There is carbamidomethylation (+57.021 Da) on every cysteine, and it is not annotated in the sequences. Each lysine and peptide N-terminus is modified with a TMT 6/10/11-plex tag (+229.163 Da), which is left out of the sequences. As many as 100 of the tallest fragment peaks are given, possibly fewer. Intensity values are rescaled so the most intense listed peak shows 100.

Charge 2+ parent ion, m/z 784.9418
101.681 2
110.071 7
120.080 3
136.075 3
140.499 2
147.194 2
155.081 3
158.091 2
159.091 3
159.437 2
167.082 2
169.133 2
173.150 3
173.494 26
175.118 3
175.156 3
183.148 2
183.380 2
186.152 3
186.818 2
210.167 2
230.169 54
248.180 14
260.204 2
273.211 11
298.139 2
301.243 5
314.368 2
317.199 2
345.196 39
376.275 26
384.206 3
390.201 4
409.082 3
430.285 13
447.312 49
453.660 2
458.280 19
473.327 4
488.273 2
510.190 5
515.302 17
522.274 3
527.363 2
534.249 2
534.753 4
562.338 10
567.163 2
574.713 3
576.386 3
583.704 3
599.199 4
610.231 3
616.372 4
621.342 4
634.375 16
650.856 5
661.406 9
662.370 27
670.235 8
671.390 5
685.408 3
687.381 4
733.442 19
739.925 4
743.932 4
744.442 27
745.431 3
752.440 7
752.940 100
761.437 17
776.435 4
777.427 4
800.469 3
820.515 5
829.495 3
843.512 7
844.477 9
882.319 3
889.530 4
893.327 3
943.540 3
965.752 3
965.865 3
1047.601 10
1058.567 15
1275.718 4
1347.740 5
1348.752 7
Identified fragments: 120.080: Imm-F; 230.169: tag ion; 317.199: a1; 345.196: b1; 376.275: y1; 430.285: a2; 447.312: y2; 458.280: b2; 515.302: b3; 562.338: y3; 634.375: a4; 661.406: y4; 662.370: b4; 733.442: a5; 744.442: y5-CH4SO; 752.940: precursor-CH4SO++; 761.437: b5; 843.512: y6-CH4SO; 844.477: b6-CH4SO; 943.540: b7-CH4SO; 1047.601: y8-CH4SO; 1058.567: b8-CH4SO
Peptide candidates:
- DIGFVM[Oxidation]VDAK (0.99)
Modifications: oxidation on M6; Elemental formula: C65[13C]8H119N13[15N]2O20S; Calculated monoisotopic mass: 1567.8686 Da; Mass error: +0.3 ppm; Share of listed intensity explained: 65%; Cleavages seen: 9 of 9; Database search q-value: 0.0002

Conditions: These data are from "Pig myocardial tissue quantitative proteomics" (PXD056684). Sample species: Sus scrofa domesticus. Conditions of this sample: strain: Large White; material: myocardial tissue. The proteins underwent trypsin digestion. MS2 spectra: HCD, acquired on Orbitrap Fusion.